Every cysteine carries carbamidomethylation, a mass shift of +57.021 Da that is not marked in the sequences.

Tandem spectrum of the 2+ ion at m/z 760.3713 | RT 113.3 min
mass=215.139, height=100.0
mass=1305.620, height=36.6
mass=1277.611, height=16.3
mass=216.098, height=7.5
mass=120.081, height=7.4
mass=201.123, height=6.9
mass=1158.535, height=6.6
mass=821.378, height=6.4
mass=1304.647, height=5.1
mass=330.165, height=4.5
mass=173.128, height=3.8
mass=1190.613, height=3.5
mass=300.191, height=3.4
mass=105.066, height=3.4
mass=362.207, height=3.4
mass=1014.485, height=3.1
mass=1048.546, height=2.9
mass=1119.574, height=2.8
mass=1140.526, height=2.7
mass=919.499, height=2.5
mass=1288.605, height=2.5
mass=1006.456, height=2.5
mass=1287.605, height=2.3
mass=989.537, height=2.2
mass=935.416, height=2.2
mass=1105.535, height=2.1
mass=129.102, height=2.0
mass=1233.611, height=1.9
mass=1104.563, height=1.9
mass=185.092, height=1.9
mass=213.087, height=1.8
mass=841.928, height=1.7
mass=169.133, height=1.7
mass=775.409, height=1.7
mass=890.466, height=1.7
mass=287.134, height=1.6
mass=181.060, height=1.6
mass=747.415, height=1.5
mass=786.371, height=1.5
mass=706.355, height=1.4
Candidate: SQAEDVRVEGSFPV
Certainty: very high, 99%
Runners-up: none close
Modified residues: none
Elemental formula: C65H102N18O24
Calculated monoisotopic mass: 1518.7314 Da
Mass error: -2.2 ppm
Matched intensity: 57%
Cleavages seen: 9 of 13
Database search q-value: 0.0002
Precursor neutral mass: 1518.728 Da
Termini: one end was not made by the enzyme
Residues whose order the peaks leave open: S1-Q2, V8-E9, G10-S11, P13-V14
What each peak is: y2 (215.139) | b2 (216.098) | imm(F) (120.081) | b11 (1158.535) | y12 (1304.647) | y3 (362.207) | b9 (1014.485) | b11-H2O (1140.526) | b12-H2O+i (1288.605) | b12-H2O (1287.605) | y9 (989.537) | y11 (1233.611) | y10 (1104.563) | y8 (890.466) | b3 (287.134) | b7 (786.371)

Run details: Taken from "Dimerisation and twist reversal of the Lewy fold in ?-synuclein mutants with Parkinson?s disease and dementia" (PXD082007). Sampled organism(s): Homo sapiens. The sample: material: brain; extract: sarkosyl-insoluble fraction; method: label-free LC-MS/MS, Q Exactive Plus. The digestion used trypsin. Fragmentation | HCD.